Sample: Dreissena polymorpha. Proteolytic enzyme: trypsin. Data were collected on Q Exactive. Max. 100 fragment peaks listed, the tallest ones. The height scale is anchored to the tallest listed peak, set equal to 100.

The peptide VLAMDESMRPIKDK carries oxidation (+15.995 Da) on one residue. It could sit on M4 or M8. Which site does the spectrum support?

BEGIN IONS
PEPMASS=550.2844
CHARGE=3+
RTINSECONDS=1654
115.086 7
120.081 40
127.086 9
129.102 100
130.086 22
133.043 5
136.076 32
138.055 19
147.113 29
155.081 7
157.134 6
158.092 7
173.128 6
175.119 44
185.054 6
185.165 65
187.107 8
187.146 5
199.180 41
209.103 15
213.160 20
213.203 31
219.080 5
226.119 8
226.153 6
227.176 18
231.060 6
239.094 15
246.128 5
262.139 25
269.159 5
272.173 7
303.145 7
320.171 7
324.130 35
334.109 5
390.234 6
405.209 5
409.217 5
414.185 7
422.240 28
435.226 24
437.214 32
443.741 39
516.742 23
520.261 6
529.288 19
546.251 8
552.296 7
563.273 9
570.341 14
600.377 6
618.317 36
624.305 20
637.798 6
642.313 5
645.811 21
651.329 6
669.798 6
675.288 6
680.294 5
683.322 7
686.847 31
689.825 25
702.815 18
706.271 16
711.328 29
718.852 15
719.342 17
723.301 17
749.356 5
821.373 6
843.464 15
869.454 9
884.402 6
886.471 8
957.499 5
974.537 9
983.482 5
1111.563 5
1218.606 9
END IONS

It is M4, and not M8, that fits b5 at 546.251, y8 at 974.537 and y10 at 1218.606. The modified residue is M4: VLAM[Oxidation]DESMRPIKDK.

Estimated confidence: almost certain, 99%
Matched peaks: y1-H2O at 129.102; y1-NH3 at 130.086; y1 at 147.113; a2 at 185.165; y3-NH3++ at 187.107; b2 at 213.160; y2 at 262.139; y3 at 390.234; b5 at 546.251; y9++ at 552.296; y5 at 600.377; y11-CH4SO++ at 651.329; b6 at 675.288; y11++ at 683.322; y12-CH4SO++ at 686.847; y12++ at 718.852; y8 at 974.537; y10 at 1218.606